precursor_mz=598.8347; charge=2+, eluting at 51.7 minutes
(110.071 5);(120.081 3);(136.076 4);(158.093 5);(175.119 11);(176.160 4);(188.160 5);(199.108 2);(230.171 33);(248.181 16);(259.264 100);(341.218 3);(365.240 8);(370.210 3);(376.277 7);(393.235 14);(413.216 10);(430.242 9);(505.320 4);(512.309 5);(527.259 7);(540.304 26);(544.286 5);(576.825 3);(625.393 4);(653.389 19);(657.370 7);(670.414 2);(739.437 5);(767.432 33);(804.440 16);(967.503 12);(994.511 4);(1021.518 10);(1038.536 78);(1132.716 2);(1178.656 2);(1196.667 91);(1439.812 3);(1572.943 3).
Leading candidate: [TMT6plex]-YFINPTGR
Reliability: 99%
Modified residues: a TMT 6/10/11-plex tag on the N-terminus
Precursor error: -0.3 ppm
Share of listed intensity explained: 54%
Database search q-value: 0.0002
Protein match: S-adenosylmethionine synthase (metK, P54419)
Position in protein: 237-244
Organism: Bacillus subtilis
Neutral mass: 1195.655 Da
Peak annotations:
(110.071 5) <unassigned>;(120.081 3) <imm F>;(136.076 4) <imm Y>;(158.093 5) <y1-17>;(175.119 11) <y1>;(176.160 4) <unassigned>;(188.160 5) <unassigned>;(199.108 2) <unassigned>;(230.171 33) <intact tag>;(248.181 16) <unassigned>;(259.264 100) <unassigned>;(341.218 3) <unassigned>;(365.240 8) <a1>;(370.210 3) <unassigned>;(376.277 7) <unassigned>;(393.235 14) <b1>;(413.216 10) <y4-17>;(430.242 9) <y4>;(505.320 4) <unassigned>;(512.309 5) <a2>;(527.259 7) <y5-17>;(540.304 26) <b2>;(544.286 5) <y5>;(576.825 3) <unassigned>;(625.393 4) <a3>;(653.389 19) <b3>;(657.370 7) <y6>;(670.414 2) <unassigned>;(739.437 5) <a4>;(767.432 33) <b4>;(804.440 16) <y7>;(967.503 12) <unassigned>;(994.511 4) <unassigned>;(1021.518 10) <unassigned>;(1038.536 78) <unassigned>;(1132.716 2) <unassigned>;(1178.656 2) <unassigned>;(1196.667 91) <p>;(1439.812 3) <unassigned>;(1572.943 3) <unassigned>.

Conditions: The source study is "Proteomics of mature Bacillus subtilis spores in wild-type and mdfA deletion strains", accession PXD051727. The sample was sourced from Bacillus subtilis PY79. The sample: strain: PY79; material: mature spores; extract: high pH reversed-phase peptide fraction; fraction: 7. Protease for the digest: trypsin. The experiment used Orbitrap Fusion as its mass spectrometer.